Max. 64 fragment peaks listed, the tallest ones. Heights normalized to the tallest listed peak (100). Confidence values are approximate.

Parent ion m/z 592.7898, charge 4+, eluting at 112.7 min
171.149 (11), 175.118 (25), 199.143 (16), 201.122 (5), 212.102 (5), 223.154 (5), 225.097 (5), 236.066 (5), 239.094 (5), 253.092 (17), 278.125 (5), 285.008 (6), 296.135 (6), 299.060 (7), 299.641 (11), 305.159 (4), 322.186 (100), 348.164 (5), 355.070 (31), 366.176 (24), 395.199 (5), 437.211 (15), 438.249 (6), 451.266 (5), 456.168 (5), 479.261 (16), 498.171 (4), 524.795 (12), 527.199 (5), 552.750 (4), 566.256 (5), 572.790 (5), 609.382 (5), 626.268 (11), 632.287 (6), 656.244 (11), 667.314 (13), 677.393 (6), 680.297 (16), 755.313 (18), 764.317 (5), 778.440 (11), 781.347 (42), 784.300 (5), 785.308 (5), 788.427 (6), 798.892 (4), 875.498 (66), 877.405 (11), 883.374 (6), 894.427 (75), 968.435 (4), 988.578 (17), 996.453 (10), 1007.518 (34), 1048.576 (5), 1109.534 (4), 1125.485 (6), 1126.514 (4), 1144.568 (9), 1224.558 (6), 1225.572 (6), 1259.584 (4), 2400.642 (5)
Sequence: VSAHC[Carbamidomethyl]AEQLLDHIITNEDFR
Conf.: almost certain, 99%
PTMs: carbamidomethylation on C5; Chemical formula: C101H158N30O34S; Theoretical neutral mass: 2367.1277 Da; Precursor error: +1.0 ppm; Share of listed intensity explained: 61%; Cleavages seen: 16 of 19; Order not fixed by the main ion series: V1-H4
Peak assignments:
* 175.118 = y1
* 225.097 = internal-DH-CO
* 253.092 = internal-DH
* 278.125 = b5++
* 296.135 = internal-SAH
* 305.159 = y2-NH3
* 322.186 = y2
* 366.176 = internal-LDH
* 395.199 = b4
* 437.211 = y3
* 479.261 = internal-LLDH
* 566.256 = y4
* 572.790 = y9++
* 626.268 = b6
* 680.297 = y5
* 755.313 = b7
* 764.317 = y6-NH3
* 781.347 = y6
* 798.892 = y13-NH3++
* 877.405 = y7-NH3
* 883.374 = b8
* 894.427 = y7
* 996.453 = b9
* 1007.518 = y8
* 1109.534 = b10
* 1126.514 = y19-NH3++
* 1144.568 = y9
* 1224.558 = b11
* 1225.572 = b11 isotope
* 1259.584 = y10

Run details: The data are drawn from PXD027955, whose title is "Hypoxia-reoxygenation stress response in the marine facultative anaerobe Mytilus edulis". organism=Mytilus edulis. Sample conditions: material: digestive gland mitochondria; extract: phosphoprotein enrichment; treatment: normoxic control. The digest was prepared with trypsin. Note that the instrument was Q Exactive.